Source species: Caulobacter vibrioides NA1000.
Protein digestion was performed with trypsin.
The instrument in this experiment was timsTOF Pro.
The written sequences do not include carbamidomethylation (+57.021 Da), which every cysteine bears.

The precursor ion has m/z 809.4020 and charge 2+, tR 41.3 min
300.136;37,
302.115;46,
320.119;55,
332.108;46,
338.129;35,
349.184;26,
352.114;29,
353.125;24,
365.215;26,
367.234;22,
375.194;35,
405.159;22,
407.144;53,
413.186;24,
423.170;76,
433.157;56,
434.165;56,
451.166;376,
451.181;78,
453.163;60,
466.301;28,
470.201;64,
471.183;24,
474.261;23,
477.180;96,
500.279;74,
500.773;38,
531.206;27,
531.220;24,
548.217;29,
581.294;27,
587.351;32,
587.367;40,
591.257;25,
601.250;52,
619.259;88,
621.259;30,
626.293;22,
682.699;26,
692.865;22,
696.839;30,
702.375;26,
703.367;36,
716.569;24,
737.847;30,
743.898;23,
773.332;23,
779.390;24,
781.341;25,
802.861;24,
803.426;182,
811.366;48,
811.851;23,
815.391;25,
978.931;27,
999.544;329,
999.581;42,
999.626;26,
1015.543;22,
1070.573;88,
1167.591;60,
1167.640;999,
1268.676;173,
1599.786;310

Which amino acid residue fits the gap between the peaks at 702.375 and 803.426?
The step is 101.051; threonine (T) has residue mass 101.048 and matches it.

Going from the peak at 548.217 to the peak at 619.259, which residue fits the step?
Taking the difference yields 71.042, in agreement with alanine (A), residue mass 71.037.

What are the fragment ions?
375.194 (y(3)), 474.261 (y(4)), 587.351 (y(5)), 702.375 (y(6)), 803.426 (y(7)), 999.544 (y(9)), 500.279 (y(9)++), 1070.573 (y(10)), 1167.640 (y(11)), 1268.676 (y(12)), 451.166 (b(4)), 548.217 (b(5)), 619.259 (b(6)), 815.391 (b(8)), 332.108 (b(3)-H2O), 433.157 (b(4)-H2O), 601.250 (b(6)-H2O), 423.170 (a(4)), 591.257 (a(6)), 365.215 (internal-PAPV), 581.294 (internal-PAPVTD)

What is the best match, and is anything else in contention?
- MSMTPAPVTDIVEAR: 0.99

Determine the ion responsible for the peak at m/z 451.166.
That's b(4) at m/z 451.166, in other words the first 4 residues (MSMT), charge 1+.